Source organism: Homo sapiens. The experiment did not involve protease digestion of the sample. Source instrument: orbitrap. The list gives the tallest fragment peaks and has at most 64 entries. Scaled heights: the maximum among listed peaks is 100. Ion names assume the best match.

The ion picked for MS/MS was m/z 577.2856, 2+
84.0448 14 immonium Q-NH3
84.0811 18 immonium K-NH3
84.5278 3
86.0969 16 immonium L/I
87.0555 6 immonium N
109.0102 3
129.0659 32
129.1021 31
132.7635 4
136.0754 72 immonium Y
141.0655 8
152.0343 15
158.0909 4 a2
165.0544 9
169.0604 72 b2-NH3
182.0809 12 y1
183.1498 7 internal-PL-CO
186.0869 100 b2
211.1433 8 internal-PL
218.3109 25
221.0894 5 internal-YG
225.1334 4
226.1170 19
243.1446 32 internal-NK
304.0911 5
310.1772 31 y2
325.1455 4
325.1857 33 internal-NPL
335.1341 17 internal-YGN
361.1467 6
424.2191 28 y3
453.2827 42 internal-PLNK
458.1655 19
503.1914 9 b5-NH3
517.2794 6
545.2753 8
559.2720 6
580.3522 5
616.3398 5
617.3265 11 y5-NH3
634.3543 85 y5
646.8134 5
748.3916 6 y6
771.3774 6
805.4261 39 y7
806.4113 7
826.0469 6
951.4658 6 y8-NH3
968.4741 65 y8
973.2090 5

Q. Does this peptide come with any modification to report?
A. No, none.

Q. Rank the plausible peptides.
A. GQYGNPLNKY (firm)